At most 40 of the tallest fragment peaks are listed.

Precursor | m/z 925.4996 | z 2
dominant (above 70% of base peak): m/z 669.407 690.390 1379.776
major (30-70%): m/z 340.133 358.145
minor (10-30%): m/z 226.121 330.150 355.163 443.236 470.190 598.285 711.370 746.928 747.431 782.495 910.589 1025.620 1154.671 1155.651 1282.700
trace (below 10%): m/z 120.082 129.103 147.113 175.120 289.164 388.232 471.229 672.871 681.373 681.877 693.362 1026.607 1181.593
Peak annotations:
mz,ion
175.120,y1 +R
289.164,y2 +N
388.232,y3 +V
669.407,y6 +PAI
782.495,y7 +I
910.589,y8 +K
1025.620,y9 +D
1154.671,y10 +E
1379.776,y12 +PQ
690.390,y12++
746.928,y13++ +L
358.145,b3 +C[Pyro-carbamidomethyl]TI
471.229,b4 +L
1181.593,b10
681.877,y12-NH3++
340.133,b3-H2O
330.150,a3
443.236,a4
226.121,int. PQ
355.163,int. PQE
470.190,int. PQED
598.285,int. PQEDK
711.370,int. PQEDKI
747.431,y13++ isotope
Matches:
  C[Pyro-carbamidomethyl]TILPQEDKIPAIVNR (medium)

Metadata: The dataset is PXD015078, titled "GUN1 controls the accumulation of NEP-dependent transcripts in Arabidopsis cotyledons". Organism of origin: Arabidopsis thaliana. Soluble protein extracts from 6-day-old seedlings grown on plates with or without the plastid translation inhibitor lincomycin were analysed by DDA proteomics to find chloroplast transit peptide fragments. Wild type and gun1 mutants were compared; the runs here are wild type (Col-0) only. Proteolysis was carried out with trypsin. Mass spectrometer used: Q Exactive.